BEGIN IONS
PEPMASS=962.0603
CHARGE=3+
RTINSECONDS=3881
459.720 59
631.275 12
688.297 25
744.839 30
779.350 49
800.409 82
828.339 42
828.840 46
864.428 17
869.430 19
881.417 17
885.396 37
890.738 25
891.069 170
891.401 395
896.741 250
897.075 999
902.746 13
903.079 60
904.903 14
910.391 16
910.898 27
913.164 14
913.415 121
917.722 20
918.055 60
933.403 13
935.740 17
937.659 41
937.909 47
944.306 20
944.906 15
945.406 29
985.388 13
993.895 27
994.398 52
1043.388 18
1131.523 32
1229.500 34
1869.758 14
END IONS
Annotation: y7(2+) = 459.720, y10(2+) = 631.275, y11(2+) = 688.297, y12(2+) = 744.839, y13-98(2+) = 779.350, b5 = 800.409, y13(2+) = 828.339, y13(2+)+i = 828.840, b6-98 = 869.430, y15-98(2+) = 910.391, y15-98(2+)+i = 910.898, y16-98(2+) = 993.895, y16-98(2+)+i = 994.398, b8-98 = 1131.523, b8 = 1229.500
First choice: (tmt)-NNLNDS(ph)FDS(ph)LNNNDNNNMNRR
Confidence in the match: 90%
Other contenders: none
Modified residues: a TMT 6/10/11-plex tag on the N-terminus, phosphorylation on S6 and phosphorylation on S9; Monoisotopic mass: 2883.1596 Da; Precursor mass error: -0.2 ppm; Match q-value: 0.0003; Taxon: Plasmodium falciparum; Measured neutral mass: 2883.159 Da; Order not shown by the fragments: N1-D5, S6-D8, N12-D14, N15-R21

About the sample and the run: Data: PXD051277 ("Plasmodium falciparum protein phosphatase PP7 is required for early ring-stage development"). Material from Plasmodium falciparum 3D7 was analysed. Cleaved with trypsin. Instrument used: Orbitrap Eclipse. Fragmentation used: CID.